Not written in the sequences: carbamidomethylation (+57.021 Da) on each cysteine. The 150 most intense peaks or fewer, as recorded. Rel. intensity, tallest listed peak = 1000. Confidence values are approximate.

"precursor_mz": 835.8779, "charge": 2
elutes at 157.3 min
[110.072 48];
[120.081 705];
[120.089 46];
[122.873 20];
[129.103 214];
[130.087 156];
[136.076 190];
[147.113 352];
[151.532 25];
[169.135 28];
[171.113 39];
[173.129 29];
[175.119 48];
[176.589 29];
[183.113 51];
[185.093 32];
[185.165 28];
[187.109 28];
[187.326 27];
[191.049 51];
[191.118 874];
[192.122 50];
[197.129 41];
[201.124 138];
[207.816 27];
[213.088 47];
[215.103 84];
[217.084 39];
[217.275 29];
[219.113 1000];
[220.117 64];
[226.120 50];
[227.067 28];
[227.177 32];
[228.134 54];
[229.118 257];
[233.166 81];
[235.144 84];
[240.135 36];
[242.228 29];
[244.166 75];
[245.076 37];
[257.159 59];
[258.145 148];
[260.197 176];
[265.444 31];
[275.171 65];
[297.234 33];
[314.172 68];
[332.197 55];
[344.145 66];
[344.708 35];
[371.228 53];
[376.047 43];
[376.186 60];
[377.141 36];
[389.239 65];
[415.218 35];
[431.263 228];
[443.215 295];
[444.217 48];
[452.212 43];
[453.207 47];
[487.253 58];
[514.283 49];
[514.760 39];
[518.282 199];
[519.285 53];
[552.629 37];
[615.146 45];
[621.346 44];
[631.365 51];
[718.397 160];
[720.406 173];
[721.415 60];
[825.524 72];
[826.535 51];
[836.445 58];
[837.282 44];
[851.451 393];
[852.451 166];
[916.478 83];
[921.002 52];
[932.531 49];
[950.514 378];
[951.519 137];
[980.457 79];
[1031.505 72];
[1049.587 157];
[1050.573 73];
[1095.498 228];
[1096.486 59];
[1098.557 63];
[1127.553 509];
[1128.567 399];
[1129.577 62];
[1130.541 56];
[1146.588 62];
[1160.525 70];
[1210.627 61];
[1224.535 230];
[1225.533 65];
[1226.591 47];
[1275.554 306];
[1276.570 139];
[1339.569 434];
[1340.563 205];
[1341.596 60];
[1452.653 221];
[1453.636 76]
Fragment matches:
mz,ion
147.113,y1 +K
260.197,y2 +I
389.239,y3 +E
518.282,y4 +E
631.365,y5 +L
718.397,y6 +S
980.457,y8 +DM(ox)
1095.498,y9 +D
1224.535,y10 +E
1339.569,y11 +D
1452.653,y12 +L
219.113,b2 +AF
332.197,b3 +L
129.103,y1-H2O
130.087,y1-NH3
371.228,y3-H2O
1275.554,y11-CH4SO
191.118,a2
173.129,int. SL-CO
183.113,int. SL-H2O
201.124,int. SL
217.084,int. DE-CO
227.067,int. DE-H2O
229.118,int. LD
245.076,int. DE
376.186,int. FLD
120.081,immonium F
192.122,a2 M+1
220.117,b2 M+1
519.285,y4 M+1
1225.533,y10 M+1
1340.563,y11 M+1
Proposed sequence: AFLDEDDM(ox)SLEEIK
Confidence in the match: secure
Formula: C71H111N15O29S
Calculated monoisotopic mass: 1669.7393 Da
Precursor error: +1.2 ppm
Intensity explained: 50%
From protein: Ankyrin repeat and LEM domain-containing protein 2 (ANKLE2, Q86XL3)
Protein's organism: Homo sapiens
Residues the ladder does not order: A1-F2, D7-M8

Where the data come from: Species: Homo sapiens. Experimental condition: strain: HEK293T; material: cells; method: Q Exactive, data-dependent MS/MS. The proteins had been digested by trypsin. Method used for fragmentation: HCD.